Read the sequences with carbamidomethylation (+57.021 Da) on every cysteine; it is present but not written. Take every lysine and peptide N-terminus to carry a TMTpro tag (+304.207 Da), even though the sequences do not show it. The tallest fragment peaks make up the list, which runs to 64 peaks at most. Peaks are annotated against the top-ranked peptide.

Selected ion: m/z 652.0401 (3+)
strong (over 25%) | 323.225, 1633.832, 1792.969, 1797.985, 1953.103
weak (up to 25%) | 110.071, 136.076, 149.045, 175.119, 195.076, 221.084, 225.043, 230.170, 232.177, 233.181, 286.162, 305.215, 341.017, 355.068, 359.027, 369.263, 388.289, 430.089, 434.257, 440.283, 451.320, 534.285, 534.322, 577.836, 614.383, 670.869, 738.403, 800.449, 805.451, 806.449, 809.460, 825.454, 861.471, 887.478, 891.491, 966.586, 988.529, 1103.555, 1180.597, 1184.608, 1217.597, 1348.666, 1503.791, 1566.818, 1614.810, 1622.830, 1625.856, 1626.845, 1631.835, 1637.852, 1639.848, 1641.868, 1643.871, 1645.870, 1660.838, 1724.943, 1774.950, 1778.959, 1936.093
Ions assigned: 451.32 -> y1; 614.38 -> y2; 800.45 -> y4; 1217.60 -> y8; 369.26 -> b1^2; 577.84 -> b5^2; 670.87 -> b7^2; 1503.79 -> b8; 136.08 -> Imm-Y; 305.22 -> tag ion
What it could be:
- KDSSQEGYK | fair
- KDSQSEGYK | speculative
Two adjacent residues could be the other way round.
Neutral mass: 1953.098 Da

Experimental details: Organism: Rattus norvegicus. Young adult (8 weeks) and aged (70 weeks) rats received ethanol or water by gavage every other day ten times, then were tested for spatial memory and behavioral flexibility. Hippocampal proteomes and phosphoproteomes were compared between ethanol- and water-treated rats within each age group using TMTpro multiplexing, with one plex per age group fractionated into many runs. The sample: material: hippocampus; time: young adult (8 weeks old at start); tmt mix: ethanol gavage and water gavage rats; fraction: 5. The peptides result from digestion with trypsin. These spectra were measured on Q Exactive HF.